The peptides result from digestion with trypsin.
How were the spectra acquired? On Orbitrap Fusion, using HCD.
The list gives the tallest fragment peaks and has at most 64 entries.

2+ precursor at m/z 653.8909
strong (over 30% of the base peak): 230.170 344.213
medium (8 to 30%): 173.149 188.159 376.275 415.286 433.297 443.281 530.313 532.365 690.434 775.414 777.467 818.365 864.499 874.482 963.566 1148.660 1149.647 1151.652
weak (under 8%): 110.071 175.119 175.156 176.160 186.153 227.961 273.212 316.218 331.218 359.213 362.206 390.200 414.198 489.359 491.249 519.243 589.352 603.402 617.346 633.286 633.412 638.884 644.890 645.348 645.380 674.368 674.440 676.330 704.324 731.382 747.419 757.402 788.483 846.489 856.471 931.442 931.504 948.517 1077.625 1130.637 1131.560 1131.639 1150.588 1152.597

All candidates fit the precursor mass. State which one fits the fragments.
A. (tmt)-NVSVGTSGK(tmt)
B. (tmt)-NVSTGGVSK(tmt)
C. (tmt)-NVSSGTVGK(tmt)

The answer is C, (tmt)-NVSSGTVGK(tmt). For the b and y ions, the match counts are 10 for A, 8 for B and 16 for C.

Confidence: secure
Identified fragments: 230.170 tag ion | 316.218 a1 | 344.213 b1 | 376.275 y1 | 415.286 a2 | 433.297 y2 | 443.281 b2 | 530.313 b3 | 532.365 y3 | 589.352 a4 | 617.346 b4 | 633.412 y4 | 644.890 precursor-H2O^2 | 645.380 precursor-NH3^2 | 674.368 b5 | 690.434 y5 | 747.419 a6 | 757.402 b6-H2O | 775.414 b6 | 777.467 y6 | 846.489 y7-H2O | 856.471 b7-H2O | 864.499 y7 | 874.482 b7 | 931.504 b8 | 963.566 y8